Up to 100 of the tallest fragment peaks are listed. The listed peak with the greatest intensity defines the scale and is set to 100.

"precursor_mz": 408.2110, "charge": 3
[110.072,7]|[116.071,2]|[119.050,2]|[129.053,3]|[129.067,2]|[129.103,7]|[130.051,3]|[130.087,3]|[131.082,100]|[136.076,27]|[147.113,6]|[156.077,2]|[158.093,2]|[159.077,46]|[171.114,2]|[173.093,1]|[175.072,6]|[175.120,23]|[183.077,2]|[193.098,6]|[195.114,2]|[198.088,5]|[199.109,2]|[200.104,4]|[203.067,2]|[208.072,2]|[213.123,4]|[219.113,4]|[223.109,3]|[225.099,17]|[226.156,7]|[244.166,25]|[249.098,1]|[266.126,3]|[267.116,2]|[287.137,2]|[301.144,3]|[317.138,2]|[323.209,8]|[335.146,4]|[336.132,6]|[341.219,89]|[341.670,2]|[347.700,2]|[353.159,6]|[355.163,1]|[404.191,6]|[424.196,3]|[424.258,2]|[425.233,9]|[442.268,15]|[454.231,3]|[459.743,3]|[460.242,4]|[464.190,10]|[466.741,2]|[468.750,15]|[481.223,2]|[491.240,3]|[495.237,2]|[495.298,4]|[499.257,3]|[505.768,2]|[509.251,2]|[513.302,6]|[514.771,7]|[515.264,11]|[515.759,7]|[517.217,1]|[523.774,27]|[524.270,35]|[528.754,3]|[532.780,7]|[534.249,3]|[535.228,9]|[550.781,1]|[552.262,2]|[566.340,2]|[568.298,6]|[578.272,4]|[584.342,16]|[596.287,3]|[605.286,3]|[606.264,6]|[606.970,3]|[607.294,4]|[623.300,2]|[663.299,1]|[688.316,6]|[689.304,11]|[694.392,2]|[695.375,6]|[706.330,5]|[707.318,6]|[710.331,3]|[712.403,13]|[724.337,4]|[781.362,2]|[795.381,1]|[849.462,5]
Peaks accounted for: 147.113 = y1, 244.166 = y2, 341.219 = y3, 171.114 = y3 2+, 442.268 = y4, 513.302 = y5, 584.342 = y6, 712.403 = y7, 849.462 = y8, 425.233 = y8 2+, 468.750 = y9 2+, 532.780 = y10 2+, 568.298 = y11 2+, 159.077 = b2, 287.137 = b3, 781.362 = b8, 129.103 = y1-H2O, 130.087 = y1-NH3, 226.156 = y2-H2O, 323.209 = y3-H2O, 424.258 = y4-H2O, 213.123 = y4-NH3 2+, 495.298 = y5-H2O, 694.392 = y7-H2O, 695.375 = y7-NH3, 347.700 = y7-H2O 2+, 459.743 = y9-H2O 2+, 523.774 = y10-H2O 2+, 524.270 = y10-NH3 2+, 131.082 = a2, 173.093 = int. AT, 195.114 = int. PP, 199.109 = int. TP, 200.104 = int. AQ, 225.099 = int. SH, 266.126 = int. HQ, 335.146 = int. QSH-H2O, 353.159 = int. QSH, 424.196 = int. AQSH, 110.072 = imm(H), 460.242 = y9-H2O 2+ isotope
First choice: SAQSHQAATPPK
Est. probability: 99%
Competing matches: none close
Modified residues: none; Chemical formula: C51H83N17O18; Error: +0.8 ppm; Share of listed intensity explained: 68%; Cleavages seen: 11 of 11; Source protein: G-protein coupled receptor family C group 5 member C (GPRC5C, Q9NQ84); Residues: 415-426

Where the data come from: The sample was obtained from Homo sapiens. Fragment ions were generated by HCD.